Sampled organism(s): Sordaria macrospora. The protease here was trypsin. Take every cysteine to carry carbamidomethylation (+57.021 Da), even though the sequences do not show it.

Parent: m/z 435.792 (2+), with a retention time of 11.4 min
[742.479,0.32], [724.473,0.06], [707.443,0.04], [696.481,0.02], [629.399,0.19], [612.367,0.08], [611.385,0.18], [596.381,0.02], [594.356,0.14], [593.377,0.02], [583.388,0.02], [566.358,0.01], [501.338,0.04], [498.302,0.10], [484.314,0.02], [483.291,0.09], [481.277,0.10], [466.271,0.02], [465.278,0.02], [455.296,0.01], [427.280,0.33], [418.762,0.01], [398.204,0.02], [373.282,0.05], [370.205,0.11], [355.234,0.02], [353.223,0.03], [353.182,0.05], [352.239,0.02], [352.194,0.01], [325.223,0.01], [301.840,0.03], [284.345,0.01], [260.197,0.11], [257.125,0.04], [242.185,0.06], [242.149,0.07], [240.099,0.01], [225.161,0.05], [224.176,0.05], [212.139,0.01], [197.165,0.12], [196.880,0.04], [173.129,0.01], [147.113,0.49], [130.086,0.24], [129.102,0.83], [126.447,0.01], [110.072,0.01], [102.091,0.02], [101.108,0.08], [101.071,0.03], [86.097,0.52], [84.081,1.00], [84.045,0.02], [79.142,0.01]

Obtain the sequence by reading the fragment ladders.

The precursor at m/z 435.792 with charge 2+ has a neutral mass of 869.569 Da.

Beginning at water plus a proton (19.018), read the y ions from the C-terminus:
y1 147.113: +128.095 = K
y2 260.197: +113.084 = L/I
y3 373.282: +113.085 = L/I
y4 501.338: +128.056 = Q
y5 629.399: +128.061 = Q
y6 742.479: +113.080 = L/I
Mass difference, last y ion to MH+: 128.10 = K

Stepping through the b ions from the N-terminus, beginning from a proton (1.007):
b2 242.185: +241.178 = a gap (could be K + L/I, in either order)
b4 498.302: +256.117 = possibly Q + Q
b5 611.385: +113.083 = L/I
b6 724.473: +113.088 = L/I
(MH+ - H2O) less the final b ion: 128.09 = K

The sequence assigned to this spectrum is KLQQLLK, and its computed mass is 869.570 Da. Telling L from I takes more than these masses.

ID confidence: 99%
Assignments: {"147.113": "y1", "260.197": "y2", "373.282": "y3", "501.338": "y4", "629.399": "y5", "742.479": "y6", "242.185": "b2", "498.302": "b4", "611.385": "b5", "724.473": "b6", "129.102": "y1-H2O", "130.086": "y1-NH3", "484.314": "y4-NH3", "612.367": "y5-NH3", "224.176": "b2-H2O", "225.161": "b2-NH3", "352.239": "b3-H2O", "353.223": "b3-NH3", "481.277": "b4-NH3", "593.377": "b5-H2O", "594.356": "b5-NH3", "707.443": "b6-NH3", "101.108": "a1", "583.388": "a5", "427.280": "parent-NH3++", "242.149": "internal LQ", "257.125": "internal QQ", "355.234": "internal QLL", "483.291": "internal LQQL", "84.045": "imm. Q-NH3", "84.081": "imm. K-NH3", "86.097": "imm. L/I", "101.071": "imm. Q"}